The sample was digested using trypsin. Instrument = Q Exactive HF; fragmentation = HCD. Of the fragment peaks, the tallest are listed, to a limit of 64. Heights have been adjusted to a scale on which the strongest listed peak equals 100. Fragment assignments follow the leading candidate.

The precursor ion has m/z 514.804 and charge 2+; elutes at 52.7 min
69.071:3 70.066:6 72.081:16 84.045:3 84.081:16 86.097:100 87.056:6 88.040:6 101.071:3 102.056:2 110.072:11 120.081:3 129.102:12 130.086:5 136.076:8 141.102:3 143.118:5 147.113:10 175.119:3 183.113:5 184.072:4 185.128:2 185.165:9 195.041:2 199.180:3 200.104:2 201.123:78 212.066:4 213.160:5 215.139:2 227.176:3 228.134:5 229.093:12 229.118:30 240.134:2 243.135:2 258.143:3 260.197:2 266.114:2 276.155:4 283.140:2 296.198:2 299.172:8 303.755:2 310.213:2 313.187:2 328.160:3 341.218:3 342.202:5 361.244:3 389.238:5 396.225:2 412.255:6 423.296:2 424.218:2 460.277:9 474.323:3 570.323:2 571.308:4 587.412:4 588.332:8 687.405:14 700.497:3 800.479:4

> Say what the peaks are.
72.081,imm(V)
84.045,imm(E-H2O)
84.081,imm(K-NH3)
86.097,imm(L/I)
88.040,a1
101.071,imm(Q)
102.056,imm(E)
129.102,y1-H2O
130.086,y1-NH3
147.113,y1
185.128,int. AL
185.165,int. IV-CO
199.180,int. LI-CO
200.104,int. QA
201.123,a2
213.160,int. IV
215.139,int. LE-CO
227.176,int. LI
228.134,int. VQ
229.118,b2
243.135,int. LE
258.143,y2-H2O
276.155,y2
299.172,int. VQA
313.187,int. QAL
341.218,int. IVQ
342.202,b3
389.238,y3
412.255,int. IVQA
460.277,y4
570.323,y5-H2O
571.308,y5-NH3
588.332,y5
687.405,y6

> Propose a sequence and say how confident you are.
DLIVQALEK
How sure: secure
Probable co-eluting peptide: NNVILLTIK [z=2] - b2 229.093, y2 260.197, b3 328.160, y3 361.244, y5 587.412, y6 700.497